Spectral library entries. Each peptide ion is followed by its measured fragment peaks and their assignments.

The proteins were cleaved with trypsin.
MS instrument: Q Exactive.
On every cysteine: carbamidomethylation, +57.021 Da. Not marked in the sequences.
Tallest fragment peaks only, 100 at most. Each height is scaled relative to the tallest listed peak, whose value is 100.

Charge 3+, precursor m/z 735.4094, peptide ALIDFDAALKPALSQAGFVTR
133.0862 / 11
136.0758 / 15
143.1182 / 6
157.1337 / 41 a2
169.0973 / 6 int PA
171.1132 / 7
173.1286 / 7 int LS-CO
175.1190 / 15 y1
185.1286 / 34 b2
199.1810 / 7
200.1396 / 10
201.1236 / 11 int LS
216.0985 / 6 int SQ
228.1344 / 8
229.1190 / 10 int ID
235.1081 / 7 int DF-CO
242.1864 / 8 int LK
258.1084 / 16 int DAA
263.1031 / 5 int DF
293.1011 / 10
300.1553 / 9
302.7657 / 5
311.1732 / 2
334.1402 / 8 int FDA
357.1775 / 3
360.1562 / 2
371.1928 / 8 int DAAL
376.1854 / 2 int IDF
378.1297 / 7 int DFD
387.1648 / 2
405.1778 / 6 int FDAA
413.2403 / 6 b4
414.2095 / 2
440.2136 / 5
447.2249 / 2
449.1674 / 6 int DFDA
491.2166 / 2 int IDFD
492.2124 / 2
494.9518 / 2
518.2625 / 2
520.2032 / 14
522.3014 / 2 y4
544.2411 / 2
561.3074 / 2 y5-H2O
573.8185 / 3 y11^2
574.3204 / 5
579.3272 / 16 y5
629.3467 / 2 y12-NH3^2
633.2878 / 9
637.8663 / 7 y12^2
650.3627 / 13 y6
704.3831 / 2
738.3782 / 2
746.3675 / 2 b7
765.4427 / 3 y15^2
778.4251 / 6 y7
802.4656 / 2
823.4556 / 3
845.4504 / 10
859.4800 / 2
865.4538 / 14 y8
896.4899 / 8 y17^2
954.0040 / 9 y18^2
954.5113 / 11 y18^2 iso1
958.5337 / 6
966.4962 / 2
978.5370 / 6 y9
1010.5452 / 6 y19^2
1049.5758 / 5 y10
1057.6010 / 2
1129.6080 / 6 y11-NH3
1146.6278 / 100 y11
1274.7155 / 11 y12
1387.8015 / 5 y13
1629.7207 / 2
1921.8142 / 2
1922.0819 / 2
1979.8330 / 2
Confidence: very strong, 99%

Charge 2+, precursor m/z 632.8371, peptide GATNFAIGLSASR
136.0754 / 34
143.1176 / 12
147.1124 / 11
157.1331 / 14 int AI-CO
173.1279 / 11 int LS-CO
174.0658 / 21
175.1185 / 42 y1
185.1279 / 12 int AI
185.1643 / 10
199.1800 / 14
201.1229 / 16 int LS
212.1015 / 7 b3-H2O
214.2430 / 11
214.2561 / 6
215.1384 / 12
216.0968 / 14 int TN
226.1176 / 7
229.1177 / 6
244.1649 / 6
262.1178 / 8 int NF
318.1440 / 3
322.1864 / 4
326.1456 / 7 b4-H2O
327.1284 / 6 b4-NH3
333.1536 / 6 int NFA
333.1869 / 7 y3
344.1563 / 5 b4
345.7227 / 8
363.1652 / 8 int TNF
389.1805 / 6
403.2360 / 6
420.2187 / 19 y4
428.1907 / 4
434.2023 / 4 int ATNF
446.2016 / 9
456.1841 / 6
460.7488 / 7
473.2112 / 4 b5-H2O
474.1988 / 8 b5-NH3
491.2239 / 7 b5
517.2379 / 5
518.2639 / 6
527.2247 / 6
533.3050 / 12 y5
544.2489 / 4 b6-H2O
545.2334 / 9 b6-NH3
572.3127 / 4 y6-H2O
575.7743 / 2
590.3238 / 100 y6
619.2939 / 11
628.3298 / 2
629.3326 / 4
646.3464 / 2
676.8041 / 8
703.4078 / 73 y7
732.3484 / 3
734.3192 / 10
746.3382 / 4
747.3619 / 2
756.4275 / 2 y8-H2O
774.4443 / 86 y8
794.4038 / 4
813.4211 / 1
826.3288 / 2
838.3748 / 1
851.4739 / 1
862.4351 / 1
895.3767 / 6
903.4713 / 1
921.5130 / 39 y9
923.4553 / 1
957.4964 / 2
966.4127 / 9
971.4474 / 2
975.4901 / 2
1018.5168 / 4
1035.5586 / 13 y10
1037.4850 / 5
1064.5188 / 2
1079.4983 / 4
1136.6038 / 2 y11
1150.5392 / 1
1151.5526 / 2
Confidence: very strong, 99%

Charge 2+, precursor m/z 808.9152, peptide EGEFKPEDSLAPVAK
130.0862 / 12 y1-NH3
136.0755 / 21
147.1125 / 20 y1
157.1331 / 9 int LA-CO
169.1331 / 11 int PV-CO
173.1282 / 7
175.1185 / 28
185.1279 / 10 int LA
187.0709 / 10 b2
197.1281 / 12 int PV
200.1390 / 10 y2-H2O
201.1233 / 12 y2-NH3
214.7125 / 28
215.1386 / 9
218.1492 / 31 y2
268.1647 / 11 int APV
272.1712 / 8
276.1696 / 23 int FK
288.2021 / 8
298.1025 / 16 b3-H2O
302.7712 / 2
303.1766 / 3
304.1619 / 2
316.1131 / 29 b3
334.1407 / 2 int GEF
342.1281 / 7 int PED
345.2238 / 3
355.1591 / 3
357.1753 / 2
399.1653 / 2
414.2382 / 2
414.2699 / 62 y4
416.2859 / 3
417.1762 / 2
435.1866 / 3 a4
445.1704 / 2 b4-H2O
463.1803 / 3 b4
485.3084 / 16 y5
510.2186 / 3 b9^2
513.7774 / 2 y10^2
542.2462 / 3 int PEDSL
566.7670 / 2
573.2661 / 3 b5-H2O
577.8228 / 8 y11^2
591.2760 / 3 b5
595.2694 / 3
613.2809 / 13 int PEDSLA
625.3149 / 2
651.3553 / 3 y12^2
685.4234 / 9 y7
688.3228 / 2 b6
725.4120 / 2
741.3788 / 4
776.9213 / 2
777.4238 / 3
777.8762 / 2
787.4030 / 3
799.3748 / 2
799.9031 / 17 p-H2O^2
845.4329 / 9
889.4483 / 2
929.4877 / 3 y9
932.3983 / 3 b8
974.4791 / 10
1019.4210 / 2 b9
1026.5439 / 100 y10
1073.5400 / 10
1104.5220 / 3
1132.5378 / 31
1154.6373 / 10 y11
1156.3452 / 2
1159.5822 / 3
1185.5459 / 8 b11-H2O
1203.5468 / 20 b11
1245.6158 / 2
1303.6311 / 3
Confidence: very strong, 99%

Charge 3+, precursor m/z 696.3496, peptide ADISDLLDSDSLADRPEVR
133.0857 / 41
136.0754 / 62
143.1174 / 20
147.1126 / 21
157.1332 / 18
171.1123 / 20
173.1282 / 21 int IS-CO
175.1185 / 67 y1
187.0708 / 18 b2
199.1796 / 23
201.1227 / 54 int IS
213.1590 / 13
215.1387 / 36
215.3697 / 31
228.1337 / 17
229.1175 / 24 int DI
233.1644 / 13
243.1333 / 13
256.1650 / 12
274.1863 / 39 y2
300.1541 / 18 b3
302.7782 / 3
304.1603 / 4
312.1543 / 5
316.1487 / 21 int DIS
328.6949 / 17 y5^2
337.1855 / 3
353.2171 / 4
369.1758 / 4 b4-H2O
387.1866 / 14 b4
426.2362 / 3
433.1773 / 3
440.2512 / 3
466.1919 / 3
477.2403 / 6
480.4983 / 4
484.2030 / 6 b5-H2O
500.2812 / 13 y4
502.2148 / 15 b5
508.7437 / 3
521.7852 / 48 y9^2
563.2908 / 4
573.3334 / 4
576.3107 / 4
622.8134 / 55 y11^2
656.3821 / 17 y5
679.5063 / 22
680.3261 / 60 y12^2
687.8539 / 11
736.8680 / 64 y13^2
743.4082 / 4
758.4138 / 6
779.3813 / 4
785.4058 / 4
793.4097 / 46 y14^2
810.4070 / 10
825.4070 / 14
850.9253 / 31 y15^2
851.4246 / 51 y15^2 iso1
878.4218 / 5
879.4326 / 6
894.4382 / 100 y16^2
937.5028 / 6
938.4846 / 13
945.4640 / 4
951.4886 / 15
994.5382 / 4
1008.5064 / 4
1015.4826 / 4
1016.4898 / 11
1037.5376 / 6
1086.4668 / 4
1133.5564 / 6
1199.5510 / 5
1514.6829 / 4
1922.0100 / 4
2065.4800 / 4
Confidence: very strong, 99%